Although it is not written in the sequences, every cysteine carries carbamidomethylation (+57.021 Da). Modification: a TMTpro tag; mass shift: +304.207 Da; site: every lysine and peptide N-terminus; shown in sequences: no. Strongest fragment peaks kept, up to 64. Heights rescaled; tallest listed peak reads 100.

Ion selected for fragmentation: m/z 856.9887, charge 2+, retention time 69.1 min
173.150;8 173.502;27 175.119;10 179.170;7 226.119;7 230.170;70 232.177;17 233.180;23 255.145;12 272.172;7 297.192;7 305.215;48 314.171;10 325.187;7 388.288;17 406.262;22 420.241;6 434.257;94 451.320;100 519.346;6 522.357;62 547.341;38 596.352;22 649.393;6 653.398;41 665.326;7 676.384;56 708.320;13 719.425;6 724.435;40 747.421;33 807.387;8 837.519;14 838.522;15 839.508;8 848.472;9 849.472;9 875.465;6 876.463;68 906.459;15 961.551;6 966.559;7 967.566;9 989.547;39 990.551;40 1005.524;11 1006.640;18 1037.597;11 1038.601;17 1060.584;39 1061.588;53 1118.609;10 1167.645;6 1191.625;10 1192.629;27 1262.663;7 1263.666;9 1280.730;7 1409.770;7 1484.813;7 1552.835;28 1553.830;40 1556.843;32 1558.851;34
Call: ELEAELAMAK - confident
Chemical formula: C63[13C]14H131N13[15N]4O23S | Theoretical neutral mass: 1711.9676 Da | Intensity explained: 56% | Protein's organism: Rattus norvegicus | Precursor neutral mass: 1711.963 Da
Peak assignments: 305.215 is whole tag; 314.171 is int LEA; 406.262 is a1; 434.257 is b1; 451.320 is y1; 519.346 is a2; 522.357 is y2; 547.341 is b2; 653.398 is y3; 676.384 is b3; 719.425 is a4; 724.435 is y4; 747.421 is b4; 837.519 is y5; 848.472 is parent-NH3++; 876.463 is b5; 961.551 is a6; 966.559 is y6; 989.547 is b6; 990.551 is b6 isotope; 1037.597 is y7; 1060.584 is b7; 1191.625 is b8; 1262.663 is b9; 1263.666 is b9 isotope

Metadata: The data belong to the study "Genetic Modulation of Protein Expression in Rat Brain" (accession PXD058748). The sample under study is from Rattus norvegicus. Sample details: material: whole brain. The sample was digested using trypsin. Spectra were acquired by HCD fragmentation; the instrument was Orbitrap Fusion.